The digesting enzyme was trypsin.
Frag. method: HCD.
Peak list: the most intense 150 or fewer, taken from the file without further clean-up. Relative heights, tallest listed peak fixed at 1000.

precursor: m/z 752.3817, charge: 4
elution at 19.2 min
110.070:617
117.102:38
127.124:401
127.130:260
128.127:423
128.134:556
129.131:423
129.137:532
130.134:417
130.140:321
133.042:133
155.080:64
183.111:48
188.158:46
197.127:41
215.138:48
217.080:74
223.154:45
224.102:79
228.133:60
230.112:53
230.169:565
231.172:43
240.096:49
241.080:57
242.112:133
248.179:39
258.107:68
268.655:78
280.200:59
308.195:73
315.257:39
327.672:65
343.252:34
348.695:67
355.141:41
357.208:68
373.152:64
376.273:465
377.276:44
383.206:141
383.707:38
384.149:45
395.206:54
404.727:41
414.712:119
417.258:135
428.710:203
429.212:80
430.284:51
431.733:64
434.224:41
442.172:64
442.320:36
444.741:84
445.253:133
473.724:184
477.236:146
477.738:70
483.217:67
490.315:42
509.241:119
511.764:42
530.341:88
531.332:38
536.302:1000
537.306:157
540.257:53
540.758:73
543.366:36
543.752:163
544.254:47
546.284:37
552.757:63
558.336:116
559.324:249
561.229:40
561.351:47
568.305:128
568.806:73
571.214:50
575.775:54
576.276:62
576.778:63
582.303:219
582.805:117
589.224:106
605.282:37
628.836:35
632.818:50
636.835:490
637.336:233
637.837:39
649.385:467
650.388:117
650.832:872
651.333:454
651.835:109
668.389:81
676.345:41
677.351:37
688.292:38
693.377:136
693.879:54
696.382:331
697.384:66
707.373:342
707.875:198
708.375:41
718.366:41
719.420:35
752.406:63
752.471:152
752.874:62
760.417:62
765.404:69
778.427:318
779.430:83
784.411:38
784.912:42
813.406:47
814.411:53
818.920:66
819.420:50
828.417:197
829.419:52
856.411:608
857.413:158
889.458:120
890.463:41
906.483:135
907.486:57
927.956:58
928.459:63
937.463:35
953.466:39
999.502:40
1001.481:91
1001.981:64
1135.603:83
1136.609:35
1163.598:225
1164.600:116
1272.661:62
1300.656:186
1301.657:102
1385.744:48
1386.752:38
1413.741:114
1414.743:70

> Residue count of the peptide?
It has 22 residues.

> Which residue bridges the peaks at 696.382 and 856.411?
The gap comes to 160.029. The residue that fits is cysteine (C) with carbamidomethylation, residue mass 160.031.

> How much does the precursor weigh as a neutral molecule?
A neutral mass of 3005.498 Da follows from (m/z − 1.00728) × 4.

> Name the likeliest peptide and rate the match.
[TMT6plex]-LSEHC[Carbamidomethyl]PPLHIPGSMSEVQELC[Carbamidomethyl]K[TMT6plex]
How sure: confident

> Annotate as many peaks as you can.
110.070: imm H
127.124: reporter ion
127.130: reporter ion
128.127: reporter ion
128.134: reporter ion
129.131: reporter ion
129.137: reporter ion
130.134: reporter ion
130.140: reporter ion
133.042: imm C(cam)
155.080: internal PG
217.080: internal SE
224.102: internal PGS-H2O
228.133: internal VQ
230.112: internal QE-CO
230.169: intact tag
231.172: intact tag 13C
240.096: internal QE-H2O
242.112: internal PGS
258.107: internal QE
268.655: y2++
308.195: internal PPL
315.257: a1
343.252: b1
348.695: b4++
355.141: internal C[Carbamidomethyl]PP
373.152: internal PGSM
376.273: y1
377.276: y1 13C
428.710: b5++
429.212: b5++ 13C
430.284: b2
434.224: b9+++
444.741: y5-H2O++
445.253: internal PPLH
477.236: b6++
477.738: b6++ 13C
531.332: a3
536.302: y2
537.306: y2 13C
558.336: internal PPLHI
559.324: b3
582.303: b8++
582.805: b8++ 13C
589.224: internal PGSMSE
649.385: y3
650.388: y3 13C
650.832: b9++
651.333: b9++ 13C
651.835: b9++ 13C2
668.389: a4
696.382: b4
697.384: b4 13C
707.373: b10++
707.875: b10++ 13C
708.375: b10++ 13C2
760.417: y4-H2O
778.427: y4
779.430: y4 13C
784.411: b12++
784.912: b12++ 13C
818.920: b13-H2O++
819.420: b13-H2O++ 13C
828.417: a5
829.419: a5 13C
856.411: b5
857.413: b5 13C
889.458: y5-NH3
890.463: y5-NH3 13C
906.483: y5
907.486: y5 13C
927.956: b15-H2O++
928.459: b15-H2O++ 13C
953.466: b6
1001.481: b16++
1001.981: b16++ 13C
1135.603: a8
1136.609: a8 13C
1163.598: b8
1164.600: b8 13C
1272.661: a9
1300.656: b9
1301.657: b9 13C
1385.744: a10
1386.752: a10 13C
1413.741: b10
1414.743: b10 13C

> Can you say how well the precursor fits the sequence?
Referenced to the computed m/z of 752.3867, the error is -6.7 ppm.

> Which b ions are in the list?
b1, b2, b3, b4, b5, b6, b8, b9, b10, b12 and b16.

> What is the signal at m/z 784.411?
Assignment for m/z 784.411: b12++, i.e. the first 12 residues (LSEHCPPLHIPG), charge 2+.